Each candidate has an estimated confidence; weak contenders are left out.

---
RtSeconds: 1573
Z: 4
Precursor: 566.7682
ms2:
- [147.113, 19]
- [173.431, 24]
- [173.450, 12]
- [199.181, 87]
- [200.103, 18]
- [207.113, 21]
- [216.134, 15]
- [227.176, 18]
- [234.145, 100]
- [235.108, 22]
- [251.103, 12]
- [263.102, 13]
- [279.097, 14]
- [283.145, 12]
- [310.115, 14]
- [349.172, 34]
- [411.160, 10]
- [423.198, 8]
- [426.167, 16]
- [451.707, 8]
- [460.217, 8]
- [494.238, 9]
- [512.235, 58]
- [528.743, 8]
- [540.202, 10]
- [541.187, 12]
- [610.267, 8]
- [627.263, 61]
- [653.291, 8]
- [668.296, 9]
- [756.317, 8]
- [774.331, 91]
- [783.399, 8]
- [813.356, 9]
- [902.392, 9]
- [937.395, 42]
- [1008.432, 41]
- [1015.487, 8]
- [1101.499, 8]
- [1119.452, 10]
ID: IIGDHTEKYAQAYFDYDSK
How sure: 99%
Also possible: none in contention
Precursor mass error: +0.2 ppm
Matched intensity: 80%
Backbone bonds with an ion: 9 of 18
Neutral mass: 2263.044 Da
Residues whose order the peaks leave open: G3-Q11
Ion assignments: 147.11 is y1 | 199.18 is a2 | 200.10 is int(AQ) | 207.11 is int(YA-CO) | 216.13 is y2-H2O | 227.18 is b2 | 234.15 is y2 | 235.11 is int(YA) | 251.10 is int(DY-CO) | 263.10 is int(FD) | 279.10 is int(DY) | 310.12 is int(GDH) | 349.17 is y3 | 411.16 is int(GDHT) | 423.20 is int(IGDH) | 426.17 is int(YFD) | 512.24 is y4 | 627.26 is y5 | 756.32 is y6-H2O | 774.33 is y6 | 937.40 is y7 | 1008.43 is y8

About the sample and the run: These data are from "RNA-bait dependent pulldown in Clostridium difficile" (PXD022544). The material is from Clostridioides difficile 630. Recorded for this sample: strain: 630; material: cell lysate; extract: RNA-bait pull-down eluate (streptavidin beads). The sample was digested using trypsin. Note that the data were acquired on Orbitrap Fusion with HCD fragmentation.